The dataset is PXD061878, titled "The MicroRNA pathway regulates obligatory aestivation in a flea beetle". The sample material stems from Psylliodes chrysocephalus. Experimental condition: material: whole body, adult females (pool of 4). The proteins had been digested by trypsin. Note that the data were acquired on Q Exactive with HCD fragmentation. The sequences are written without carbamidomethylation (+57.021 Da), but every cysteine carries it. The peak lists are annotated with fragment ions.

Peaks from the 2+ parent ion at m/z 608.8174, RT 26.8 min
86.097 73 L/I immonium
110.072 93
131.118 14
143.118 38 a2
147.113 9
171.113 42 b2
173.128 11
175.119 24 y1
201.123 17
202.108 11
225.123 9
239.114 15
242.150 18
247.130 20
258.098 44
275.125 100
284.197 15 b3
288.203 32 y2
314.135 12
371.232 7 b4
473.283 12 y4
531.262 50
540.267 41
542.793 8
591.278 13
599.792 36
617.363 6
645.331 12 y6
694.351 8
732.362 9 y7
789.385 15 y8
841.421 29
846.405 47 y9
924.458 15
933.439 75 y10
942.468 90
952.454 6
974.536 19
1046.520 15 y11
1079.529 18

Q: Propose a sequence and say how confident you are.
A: GILSGGSGDNAIR
Certainty: confident, 99%
Lower-ranked matches: n/a

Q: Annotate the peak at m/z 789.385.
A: m/z 789.385 is labelled y8, which refers to the last 8 residues (GSGDNAIR), charge 1+.